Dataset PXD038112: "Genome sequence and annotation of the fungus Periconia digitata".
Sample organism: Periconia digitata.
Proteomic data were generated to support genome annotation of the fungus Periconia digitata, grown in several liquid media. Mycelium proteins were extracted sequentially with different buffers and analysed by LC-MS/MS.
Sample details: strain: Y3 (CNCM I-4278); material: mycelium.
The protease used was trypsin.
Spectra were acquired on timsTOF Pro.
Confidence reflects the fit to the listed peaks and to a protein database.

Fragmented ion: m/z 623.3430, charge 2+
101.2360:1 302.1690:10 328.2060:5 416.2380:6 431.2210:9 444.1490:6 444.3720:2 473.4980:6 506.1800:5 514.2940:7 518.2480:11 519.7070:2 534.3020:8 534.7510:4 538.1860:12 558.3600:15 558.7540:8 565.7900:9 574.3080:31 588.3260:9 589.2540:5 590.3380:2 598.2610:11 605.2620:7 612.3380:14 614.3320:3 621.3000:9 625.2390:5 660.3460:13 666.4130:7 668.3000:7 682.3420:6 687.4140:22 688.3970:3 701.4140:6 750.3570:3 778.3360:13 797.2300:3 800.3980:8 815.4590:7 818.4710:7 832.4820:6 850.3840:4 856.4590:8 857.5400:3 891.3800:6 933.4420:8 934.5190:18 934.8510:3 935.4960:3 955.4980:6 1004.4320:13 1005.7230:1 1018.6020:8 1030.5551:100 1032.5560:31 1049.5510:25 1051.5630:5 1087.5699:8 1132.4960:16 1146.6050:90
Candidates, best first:
- VPSFQELLQGK (0.95)
Formula: C57H92N14O17; Theoretical neutral mass: 1244.6765 Da; Precursor error: -4.0 ppm; Protein's organism: Periconia digitata; Precursor neutral mass: 1244.671 Da
Assignments: y5 558.3600; y6 687.4140; y7 815.4590; y9 1049.5510; y10 1146.6050; b4 431.2210; y9-NH3 1032.5560; precursor-H2O²⁺ 614.3320; PSFQE internal 589.2540